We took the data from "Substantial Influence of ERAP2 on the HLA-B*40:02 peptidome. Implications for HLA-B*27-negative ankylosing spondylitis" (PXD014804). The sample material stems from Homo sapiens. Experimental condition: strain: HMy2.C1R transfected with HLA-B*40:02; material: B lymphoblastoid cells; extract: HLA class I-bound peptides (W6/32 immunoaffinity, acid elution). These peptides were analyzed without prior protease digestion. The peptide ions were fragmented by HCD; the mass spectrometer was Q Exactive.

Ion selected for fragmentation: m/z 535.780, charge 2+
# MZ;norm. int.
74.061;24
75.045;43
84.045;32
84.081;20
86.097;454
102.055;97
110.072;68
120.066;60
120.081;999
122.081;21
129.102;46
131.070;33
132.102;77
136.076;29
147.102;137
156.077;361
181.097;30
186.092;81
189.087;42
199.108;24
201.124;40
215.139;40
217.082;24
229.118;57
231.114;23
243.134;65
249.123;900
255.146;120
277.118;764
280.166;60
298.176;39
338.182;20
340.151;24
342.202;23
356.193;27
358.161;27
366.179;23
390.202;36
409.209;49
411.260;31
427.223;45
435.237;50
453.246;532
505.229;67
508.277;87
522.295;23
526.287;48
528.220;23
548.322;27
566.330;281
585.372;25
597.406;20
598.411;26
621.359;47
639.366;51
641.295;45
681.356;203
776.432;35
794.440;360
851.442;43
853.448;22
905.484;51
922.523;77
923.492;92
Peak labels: 156.077 -> y1 | 255.146 -> y2 | 356.193 -> y3 | 453.246 -> y4 | 566.330 -> y5 | 681.356 -> y6 | 794.440 -> y7 | 923.492 -> y8 | 277.118 -> b2 | 390.202 -> b3 | 505.229 -> b4 | 338.182 -> y3-H2O | 435.237 -> y4-H2O | 548.322 -> y5-H2O | 776.432 -> y7-H2O | 249.123 -> a2 | 181.097 -> internal PT-H2O | 199.108 -> internal PT | 201.124 -> internal TV | 215.139 -> internal EL-CO | 229.118 -> internal LD | 243.134 -> internal EL | 280.166 -> internal PTV-H2O | 298.176 -> internal PTV | 340.151 -> internal ELD-H2O | 342.202 -> internal LDL | 358.161 -> internal ELD | 411.260 -> internal LPTV | 74.061 -> T immonium | 84.045 -> E-H2O immonium | 86.097 -> L/I immonium | 102.055 -> E immonium | 110.072 -> H immonium | 120.081 -> F immonium
Peptide candidates:
  FELDLPTVH - 0.99
Mods: none
Calculated mass: 1069.5444 Da
Cleavages seen: 8 of 8
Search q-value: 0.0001
Measured neutral mass: 1069.545 Da